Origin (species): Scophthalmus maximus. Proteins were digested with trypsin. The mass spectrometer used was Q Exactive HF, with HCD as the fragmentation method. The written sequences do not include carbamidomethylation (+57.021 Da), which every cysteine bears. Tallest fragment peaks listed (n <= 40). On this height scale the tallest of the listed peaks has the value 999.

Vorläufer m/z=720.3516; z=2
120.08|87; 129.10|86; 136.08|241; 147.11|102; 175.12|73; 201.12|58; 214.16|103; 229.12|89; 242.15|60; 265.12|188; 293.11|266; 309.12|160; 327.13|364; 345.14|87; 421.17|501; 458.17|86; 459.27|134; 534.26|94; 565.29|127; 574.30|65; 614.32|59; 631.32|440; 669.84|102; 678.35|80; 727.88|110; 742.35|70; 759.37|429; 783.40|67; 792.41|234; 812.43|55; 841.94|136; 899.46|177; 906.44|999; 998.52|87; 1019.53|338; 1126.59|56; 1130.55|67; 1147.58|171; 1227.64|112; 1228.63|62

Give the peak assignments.
120.08 immonium F, 136.08 immonium Y, 175.12 y1, 214.16 internal QI-CO, 242.15 internal QI, 265.12 a2, 293.11 b2, 421.17 b3, 459.27 y4, 534.26 b4, 565.29 y10-H2O++, 574.30 y5, 631.32 y6, 742.35 y7-NH3, 759.37 y7, 906.44 y8, 1019.53 y9, 1130.55 y10-NH3, 1147.58 y10

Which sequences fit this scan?
YEQIFQGDANVR
P(correct): 0.99
Lower-ranked matches: none in contention

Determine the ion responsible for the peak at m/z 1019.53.
Peak m/z 1019.53 -> y9: the last 9 residues (IFQGDANVR), charge 1+.

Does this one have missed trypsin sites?
Missed cleavages: none.